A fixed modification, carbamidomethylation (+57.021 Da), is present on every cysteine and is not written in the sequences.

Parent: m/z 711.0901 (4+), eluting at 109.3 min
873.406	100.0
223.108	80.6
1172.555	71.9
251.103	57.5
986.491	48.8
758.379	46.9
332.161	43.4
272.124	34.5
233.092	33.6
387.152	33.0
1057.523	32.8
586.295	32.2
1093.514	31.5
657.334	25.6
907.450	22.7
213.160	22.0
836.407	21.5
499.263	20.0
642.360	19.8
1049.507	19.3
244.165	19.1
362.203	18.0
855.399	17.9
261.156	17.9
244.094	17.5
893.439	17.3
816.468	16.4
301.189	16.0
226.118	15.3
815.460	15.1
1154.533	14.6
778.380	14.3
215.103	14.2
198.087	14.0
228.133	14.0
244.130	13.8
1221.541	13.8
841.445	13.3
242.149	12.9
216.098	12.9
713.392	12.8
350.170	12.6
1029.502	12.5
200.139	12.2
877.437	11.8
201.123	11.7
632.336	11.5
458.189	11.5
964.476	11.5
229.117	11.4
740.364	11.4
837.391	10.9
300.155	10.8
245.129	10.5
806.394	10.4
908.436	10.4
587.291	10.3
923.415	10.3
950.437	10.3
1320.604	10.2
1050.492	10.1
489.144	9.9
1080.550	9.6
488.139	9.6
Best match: YSVLQQHAEAN[Deamidated]GVDGVDALDTASHTNK (likely, 80%); YSVLQQ[Deamidated]HAEANGVDGVDALDTASHTNK (long shot, 10%); YSVLQ[Deamidated]QHAEANGVDGVDALDTASHTNK (long shot, 5%)
Protein match: Sortilin (SORT1, Q99523); Protein positions: 792-818; Species: Homo sapiens
Labelled peaks for the first candidate:
ion	m/z
internal TN-H2O	198.087
internal LD-CO	201.123
internal VL	213.160
internal VD	215.103
internal TN	216.098
a2	223.108
internal LD	229.117
b2-H2O	233.092
internal LQ	242.149
internal AN[Deamidated]G	244.094
y2-NH3	244.130
b2	251.103
y2	261.156
internal AEA	272.124
internal DAL	300.155
b3-H2O	332.161
b3	350.170
y3	362.203
internal AEAN[Deamidated]	387.152
y4	499.263
y5	586.295
y6	657.334
y7-H2O	740.364
y7	758.379
y8-H2O	855.399
y8	873.406
y9	986.491
y10	1057.523
y11	1172.555

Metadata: The analysed material came from Homo sapiens. Sample conditions: material: cell line; strain: JHOS4. enzyme=trypsin. Precursors were fragmented using HCD.